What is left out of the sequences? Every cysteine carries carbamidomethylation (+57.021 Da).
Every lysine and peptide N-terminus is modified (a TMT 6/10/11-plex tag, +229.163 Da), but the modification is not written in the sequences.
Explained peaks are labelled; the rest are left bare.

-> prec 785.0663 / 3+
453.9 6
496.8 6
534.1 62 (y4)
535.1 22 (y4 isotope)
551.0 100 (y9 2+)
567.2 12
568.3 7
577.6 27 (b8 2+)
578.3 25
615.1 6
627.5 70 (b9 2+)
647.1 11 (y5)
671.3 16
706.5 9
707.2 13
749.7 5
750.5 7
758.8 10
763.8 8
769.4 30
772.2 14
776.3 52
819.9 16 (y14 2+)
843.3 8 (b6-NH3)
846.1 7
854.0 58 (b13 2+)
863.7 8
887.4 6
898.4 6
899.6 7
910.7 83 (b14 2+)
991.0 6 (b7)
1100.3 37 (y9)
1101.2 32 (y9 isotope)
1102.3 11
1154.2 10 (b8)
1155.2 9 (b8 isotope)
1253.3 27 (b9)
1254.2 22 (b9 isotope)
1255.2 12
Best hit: WNGEGSMYVPQDLLPVYR
Assignment confidence: highly likely, 90%
PTMs: only the fixed ones | Molecular formula: C105[13C]4H162N25[15N]O30S | Precursor error: -0.2 ppm | Matched intensity: 68% | Bonds covered: 6 of 17 | From protein: Pyridoxal kinase (Pdxk, Q8K183) | Stretches of unproven order: W1-E4, G5-M7, P10-L13, P15-R18

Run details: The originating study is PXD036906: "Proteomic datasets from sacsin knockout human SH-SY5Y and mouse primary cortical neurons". This one is from Mus musculus. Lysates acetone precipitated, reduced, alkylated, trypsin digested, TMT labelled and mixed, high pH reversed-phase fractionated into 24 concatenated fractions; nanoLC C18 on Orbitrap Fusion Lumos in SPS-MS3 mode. Cleavage enzyme: trypsin. Fragmented by CID. Expect fragment mass errors of up to 0.5 m/z.